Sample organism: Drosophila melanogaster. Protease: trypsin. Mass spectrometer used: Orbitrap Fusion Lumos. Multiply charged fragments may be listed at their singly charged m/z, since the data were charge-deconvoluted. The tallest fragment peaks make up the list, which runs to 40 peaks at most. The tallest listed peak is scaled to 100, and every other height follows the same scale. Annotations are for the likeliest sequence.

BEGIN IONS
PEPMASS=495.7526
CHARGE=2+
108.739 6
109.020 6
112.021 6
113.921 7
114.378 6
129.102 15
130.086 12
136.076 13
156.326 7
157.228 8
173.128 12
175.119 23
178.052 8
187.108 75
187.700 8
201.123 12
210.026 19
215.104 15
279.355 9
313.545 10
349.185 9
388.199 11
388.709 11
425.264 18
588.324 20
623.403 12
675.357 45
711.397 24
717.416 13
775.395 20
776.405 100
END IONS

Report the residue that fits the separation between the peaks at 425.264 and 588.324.
The distance between the peaks is 163.060, which fits the residue mass of tyrosine (Y), 163.063.

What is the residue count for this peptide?
The peptide has 8 residues.

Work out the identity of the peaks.
ion	m/z
imm(Y)	136.08
int. VT-CO	173.13
y1	175.12
a2	187.11
int. VT	201.12
b2	215.10
y6^2+	388.71
y3	425.26
y4	588.32
y5	675.36
y6	776.41

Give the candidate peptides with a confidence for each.
DVTSYIHR 98%

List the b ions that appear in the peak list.
b2.

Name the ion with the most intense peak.
Assignment for m/z 776.405: y6, i.e. the last 6 residues (TSYIHR), charge 1+.

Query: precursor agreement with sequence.
Theory gives m/z 495.7538; the error is then -2.4 ppm.

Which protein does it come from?
Probable ATP-dependent RNA helicase DDX56 (Ddx56, Q9VRI0), residues 363 to 370.